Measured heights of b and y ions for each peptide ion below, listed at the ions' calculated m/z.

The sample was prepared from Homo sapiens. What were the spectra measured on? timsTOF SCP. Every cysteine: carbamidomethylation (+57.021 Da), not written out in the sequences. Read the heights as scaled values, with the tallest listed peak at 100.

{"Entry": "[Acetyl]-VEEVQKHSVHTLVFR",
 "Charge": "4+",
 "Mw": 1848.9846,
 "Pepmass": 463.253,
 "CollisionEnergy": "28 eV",
 "mass": [211.132,271.129,318.197,322.187,378.200,386.727,400.171,421.256,436.261,446.730,479.777,499.240,534.340,548.307,608.309,612.354,635.388,658.833,676.383,715.375,725.917,772.446,790.439,838.444,871.515,892.452,958.547,1095.606,1223.701],
 "height": [1,7,8,23,7,49,13,24,5,8,8,5,54,25,4,14,100,6,4,6,17,62,11,4,15,7,26,10,3],
 "ann": ["y3++","b2","y5++","y2","b6++","y6++","b3","y3","y7++","b7++","y8++","b4","y4","y9++","b10++","y10++","y5","b11++","y11++","b12++","y12++","y6","y13++","b14++","y7","b7","y8","y9","y10"]}

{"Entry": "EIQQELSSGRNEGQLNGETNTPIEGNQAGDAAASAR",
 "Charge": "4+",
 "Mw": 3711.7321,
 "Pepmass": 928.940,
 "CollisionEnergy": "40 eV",
 "mass": [333.188,371.193,404.225,475.262,516.247,546.299,628.294,661.326,714.347,714.839,718.348,741.378,778.869,789.385,917.444,1031.486,1088.508,1143.041],
 "height": [12,49,37,85,96,48,34,49,100,99,86,54,37,52,69,18,31,8],
 "ann": ["y3","b3","y4","y5","y11++","y6","b5","y7","y15++","b13++","y8","b6","b14++","y9","y10","y11","y12","y23++"]}

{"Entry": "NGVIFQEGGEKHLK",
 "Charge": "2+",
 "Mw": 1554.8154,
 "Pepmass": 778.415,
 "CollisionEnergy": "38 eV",
 "mass": [271.140,384.224,397.256,525.351,531.293,711.415,768.436,897.479,1025.537,1172.606],
 "height": [100,53,82,47,93,30,86,79,61,36],
 "ann": ["b3","b4","y3","y4","b5","y6","y7","y8","y9","y10"]}

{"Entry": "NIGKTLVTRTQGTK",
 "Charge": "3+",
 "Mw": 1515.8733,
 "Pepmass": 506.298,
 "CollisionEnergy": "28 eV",
 "mass": [228.134,305.182,413.251,433.241,502.298,514.298,534.288,542.827,552.822,616.870,635.367,645.380,685.891,690.389,701.922,791.437,890.505,1003.589,1104.637],
 "height": [14,25,42,20,41,30,28,36,63,53,40,100,38,18,29,25,45,16,30],
 "ann": ["b2","y3","b4","y4","y9++","b5","y5","b10++","y10++","y11++","b12++","y12++","b13++","y6","y13++","y7","y8","y9","y10"]}

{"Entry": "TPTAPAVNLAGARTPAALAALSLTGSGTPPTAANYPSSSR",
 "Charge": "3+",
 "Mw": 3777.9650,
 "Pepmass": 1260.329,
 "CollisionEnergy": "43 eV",
 "mass": [262.151,349.183,371.193,533.268,539.282,624.304,696.331,810.374,825.890,881.411,882.432,965.049,1008.565,1247.601,1348.649],
 "height": [43,75,65,36,9,86,37,43,100,21,45,51,54,44,20],
 "ann": ["y2","y3","b4","y5","b6","y12++","y6","y7","y17++","y8","y18++","b21++","b22++","y12","y13"]}

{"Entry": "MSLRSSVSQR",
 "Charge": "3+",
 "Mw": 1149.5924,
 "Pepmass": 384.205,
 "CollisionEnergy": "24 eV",
 "mass": [303.178,390.210,410.225,466.767,489.278,510.283,576.310,663.342],
 "height": [100,13,89,82,13,93,90,27],
 "ann": ["y2","y3","y7++","y8++","y4","y9++","y5","y6"]}